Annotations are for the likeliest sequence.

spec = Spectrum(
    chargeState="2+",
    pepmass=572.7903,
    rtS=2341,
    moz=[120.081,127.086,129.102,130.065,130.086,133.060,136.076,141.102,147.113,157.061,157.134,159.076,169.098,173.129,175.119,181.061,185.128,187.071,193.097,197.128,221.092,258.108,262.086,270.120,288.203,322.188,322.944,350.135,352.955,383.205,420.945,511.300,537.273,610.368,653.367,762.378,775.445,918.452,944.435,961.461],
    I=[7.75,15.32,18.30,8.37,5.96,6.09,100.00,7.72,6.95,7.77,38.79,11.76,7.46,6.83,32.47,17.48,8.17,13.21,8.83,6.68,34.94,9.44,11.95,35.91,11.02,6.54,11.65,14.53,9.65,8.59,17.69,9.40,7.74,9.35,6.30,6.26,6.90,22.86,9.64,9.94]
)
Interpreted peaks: [(133.060, "y1+"), (270.120, "y2+"), (383.205, "y3+"), (653.367, "y5+"), (221.092, "b2+"), (350.135, "b3+"), (762.378, "b7+"), (537.273, "y4-NH3+"), (193.097, "a2+"), (258.108, "int. GEA"), (136.076, "imm. Y")]
Top hit: YGEAAVK(carb)IHN
Certainty: likely
Neutral mass: 1143.566 Da

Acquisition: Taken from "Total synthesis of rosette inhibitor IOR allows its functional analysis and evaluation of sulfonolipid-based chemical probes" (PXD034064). The enzyme used for digestion was trypsin.